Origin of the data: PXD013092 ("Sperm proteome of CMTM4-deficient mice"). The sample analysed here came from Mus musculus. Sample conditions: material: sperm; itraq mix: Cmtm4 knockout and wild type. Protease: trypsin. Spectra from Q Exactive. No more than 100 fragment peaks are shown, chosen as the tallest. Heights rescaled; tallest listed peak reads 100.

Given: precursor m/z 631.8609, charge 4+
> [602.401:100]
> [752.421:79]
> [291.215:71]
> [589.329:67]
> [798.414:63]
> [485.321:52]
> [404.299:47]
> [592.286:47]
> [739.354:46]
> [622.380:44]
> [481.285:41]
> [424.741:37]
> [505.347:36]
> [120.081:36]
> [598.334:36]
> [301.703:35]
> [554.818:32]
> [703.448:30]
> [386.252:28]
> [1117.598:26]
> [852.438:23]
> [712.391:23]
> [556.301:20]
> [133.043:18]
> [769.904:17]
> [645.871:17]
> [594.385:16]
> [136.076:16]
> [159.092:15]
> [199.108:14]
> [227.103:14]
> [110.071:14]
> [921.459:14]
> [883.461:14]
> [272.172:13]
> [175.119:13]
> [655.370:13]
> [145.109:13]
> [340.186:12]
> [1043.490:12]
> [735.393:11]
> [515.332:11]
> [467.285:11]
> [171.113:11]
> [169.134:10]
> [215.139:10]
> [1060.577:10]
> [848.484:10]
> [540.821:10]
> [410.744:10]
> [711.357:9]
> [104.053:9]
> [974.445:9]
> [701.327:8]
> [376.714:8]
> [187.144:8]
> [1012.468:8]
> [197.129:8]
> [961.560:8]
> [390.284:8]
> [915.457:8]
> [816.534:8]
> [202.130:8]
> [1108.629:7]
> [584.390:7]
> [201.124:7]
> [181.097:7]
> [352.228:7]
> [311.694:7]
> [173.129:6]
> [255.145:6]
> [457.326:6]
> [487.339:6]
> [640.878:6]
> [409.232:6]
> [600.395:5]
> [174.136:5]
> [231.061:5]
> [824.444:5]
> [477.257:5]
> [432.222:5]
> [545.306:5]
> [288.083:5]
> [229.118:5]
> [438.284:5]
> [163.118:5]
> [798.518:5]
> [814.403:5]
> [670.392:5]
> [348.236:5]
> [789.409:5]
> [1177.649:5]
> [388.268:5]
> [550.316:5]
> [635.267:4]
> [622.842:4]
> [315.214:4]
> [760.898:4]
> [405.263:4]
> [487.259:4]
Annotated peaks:
291.215,y1
404.299,y2
505.347,y3
602.401,y4
301.703,y4++
703.448,y5
352.228,y5++
816.534,y6
202.130,b1
315.214,b2
386.252,b3
485.321,b4
622.380,b5
311.694,b5++
848.484,b7
424.741,b7++
961.560,b8
481.285,b8++
1108.629,b9
554.818,b9++
598.334,b10++
712.391,b12++
769.904,b13++
798.414,b14++
487.339,y3-H2O
584.390,y4-H2O
798.518,y6-H2O
1177.649,b10-H2O
589.329,b10-H2O++
645.871,b11-H2O++
760.898,b13-H2O++
789.409,b14-H2O++
174.136,a1
457.326,a4
594.385,a5
171.113,int(AV)
173.129,int(SI-CO)
181.097,int(TP-H2O)
187.144,int(LT-CO)
197.129,int(LT-H2O)
199.108,int(TP)
201.124,int(SI)
215.139,int(LT)
227.103,int(PE)
229.118,int(ID)
231.061,int(DN[Deamidated])
288.083,int(DN[Deamidated]G)
340.186,int(PEL)
487.259,int(PELF)
110.071,imm H
120.081,imm F
145.109,intact tag
Peptide call: [iTRAQ4plex]-GIAVHPELFSIDN[Deamidated]GLLTPTLK[iTRAQ4plex] (98%)
Modified residues: an iTRAQ 4-plex tag on the N-terminus, deamidation on N13 and an iTRAQ 4-plex tag on K21; Molecular formula: C111[13C]6H190N26[15N]2O33; Precursor error: -1.9 ppm; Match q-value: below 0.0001; Organism: Mus musculus; Order not shown by the fragments: P6-E7, I11-D12